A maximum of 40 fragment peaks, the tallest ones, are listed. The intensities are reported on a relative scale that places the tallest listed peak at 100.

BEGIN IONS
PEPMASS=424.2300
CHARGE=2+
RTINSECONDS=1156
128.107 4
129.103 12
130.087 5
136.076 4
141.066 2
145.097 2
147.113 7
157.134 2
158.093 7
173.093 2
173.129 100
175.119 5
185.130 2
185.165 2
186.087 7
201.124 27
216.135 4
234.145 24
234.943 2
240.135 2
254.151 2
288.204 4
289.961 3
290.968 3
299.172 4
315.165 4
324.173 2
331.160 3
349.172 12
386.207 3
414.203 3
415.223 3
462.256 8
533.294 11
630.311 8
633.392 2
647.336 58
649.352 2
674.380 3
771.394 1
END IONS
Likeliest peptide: SLNALDSK
Confidence: almost certain
Formula: C35H62N10O14; Theoretical neutral mass: 846.4447 Da; Mass error: +0.9 ppm; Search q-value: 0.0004; Species: Dictyostelium discoideum; Residues the ladder does not order: S1-L2
Labelled peaks: 129.10 y(1)-H2O, 130.09 y(1)-NH3, 147.11 y(1), 157.13 internal-AL-CO, 158.09 internal-NA-CO, 173.13 a(2), 185.13 internal-AL, 186.09 internal-NA, 201.12 b(2), 216.14 y(2)-H2O, 234.15 y(2), 299.17 internal-LNA, 315.17 b(3), 324.17 y(6)^2, 331.16 y(3)-H2O, 349.17 y(3), 386.21 b(4), 415.22 parent-H2O^2, 462.26 y(4), 533.29 y(5), 630.31 y(6)-NH3, 647.34 y(6)

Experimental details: Species of origin: Dictyostelium discoideum. Sample conditions: strain: AX3; genotype: wild type; treatment: immunoprecipitation with anti-O-Ser-fucose antibody; extract: anti-FOS immunoprecipitate. Digested with trypsin. Instrument: Q Exactive Plus (fragmentation by HCD).